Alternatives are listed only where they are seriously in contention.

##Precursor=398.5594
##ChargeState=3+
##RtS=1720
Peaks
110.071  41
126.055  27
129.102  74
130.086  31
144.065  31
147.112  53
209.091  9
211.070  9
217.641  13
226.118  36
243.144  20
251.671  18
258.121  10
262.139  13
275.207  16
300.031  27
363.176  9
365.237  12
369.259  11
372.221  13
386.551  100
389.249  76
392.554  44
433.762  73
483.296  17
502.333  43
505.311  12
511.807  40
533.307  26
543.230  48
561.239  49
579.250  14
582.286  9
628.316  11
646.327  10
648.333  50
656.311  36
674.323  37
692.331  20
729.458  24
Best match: [Acetyl]-EGVHGGLINKK (firm)
Elemental formula: C52H88N16O16
Calculated monoisotopic mass: 1192.6564 Da
Mass error: -0.0 ppm
Explained intensity: 62%
Protein match: Profilin-1 (PFN1, P07737)
Residues: 117-127
Peak identities: y1 (147.11); y2 (275.21); y3 (389.25); y4 (502.33); y4++ (251.67); y7 (729.46); y7++ (365.24); y8++ (433.76); y9++ (483.30); y10++ (511.81); b6 (579.25); b7 (692.33); y1-H2O (129.10); y1-NH3 (130.09); y3-NH3 (372.22); b2-H2O (211.07); b6-H2O (561.24); b7-H2O (674.32); a1 (144.07); precursor-H2O+++ (392.55); int. NK (243.14); H immonium (110.07)

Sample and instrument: Species: Homo sapiens. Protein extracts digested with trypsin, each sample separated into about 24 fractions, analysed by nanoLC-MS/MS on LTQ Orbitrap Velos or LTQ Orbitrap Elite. The protein sample was treated with trypsin for digestion. Fragmentation = HCD.